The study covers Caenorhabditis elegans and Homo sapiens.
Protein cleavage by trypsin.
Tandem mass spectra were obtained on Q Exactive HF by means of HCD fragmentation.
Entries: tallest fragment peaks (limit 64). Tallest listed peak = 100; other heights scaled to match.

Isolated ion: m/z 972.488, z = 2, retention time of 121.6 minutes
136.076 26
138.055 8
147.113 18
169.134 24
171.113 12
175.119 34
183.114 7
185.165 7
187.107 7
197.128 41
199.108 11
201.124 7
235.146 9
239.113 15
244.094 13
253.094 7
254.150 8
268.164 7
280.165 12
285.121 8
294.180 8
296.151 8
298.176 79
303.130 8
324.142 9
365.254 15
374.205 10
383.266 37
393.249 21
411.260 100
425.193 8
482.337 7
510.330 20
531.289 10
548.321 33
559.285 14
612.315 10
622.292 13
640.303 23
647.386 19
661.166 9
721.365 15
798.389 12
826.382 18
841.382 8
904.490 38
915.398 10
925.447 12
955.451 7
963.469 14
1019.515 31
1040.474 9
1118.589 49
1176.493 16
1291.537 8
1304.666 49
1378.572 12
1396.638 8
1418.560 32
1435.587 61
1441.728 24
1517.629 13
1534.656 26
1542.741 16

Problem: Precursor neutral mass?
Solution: That works out to 1942.961 Da: (m/z − 1.00728) × 2.

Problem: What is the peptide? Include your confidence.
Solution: SGTGVTHWVDGAEVPYLR
Reliability: secure, 99%

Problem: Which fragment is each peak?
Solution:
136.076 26 Y immonium
138.055 8 ?
147.113 18 ?
169.134 24 ?
171.113 12 ?
175.119 34 y1
183.114 7 ?
185.165 7 ?
187.107 7 ?
197.128 41 ?
199.108 11 ?
201.124 7 ?
235.146 9 ?
239.113 15 ?
244.094 13 internal-DGA
253.094 7 ?
254.150 8 ?
268.164 7 ?
280.165 12 ?
285.121 8 b4-H2O
294.180 8 ?
296.151 8 ?
298.176 79 ?
303.130 8 b4
324.142 9 ?
365.254 15 ?
374.205 10 internal-PYL
383.266 37 ?
393.249 21 ?
411.260 100 ?
425.193 8 internal-THW
482.337 7 ?
510.330 20 ?
531.289 10 y4-NH3
548.321 33 y4
559.285 14 ?
612.315 10 ?
622.292 13 b7-H2O
640.303 23 b7
647.386 19 y5
661.166 9 ?
721.365 15 y12²⁺
798.389 12 a8
826.382 18 b8
841.382 8 ?
904.490 38 y8
915.398 10 ?
925.447 12 b9
955.451 7 ?
963.469 14 precursor-H2O²⁺
1019.515 31 y9
1040.474 9 b10
1118.589 49 y10
1176.493 16 ?
1291.537 8 ?
1304.666 49 y11
1378.572 12 ?
1396.638 8 b14
1418.560 32 ?
1435.587 61 ?
1441.728 24 y12
1517.629 13 ?
1534.656 26 ?
1542.741 16 ?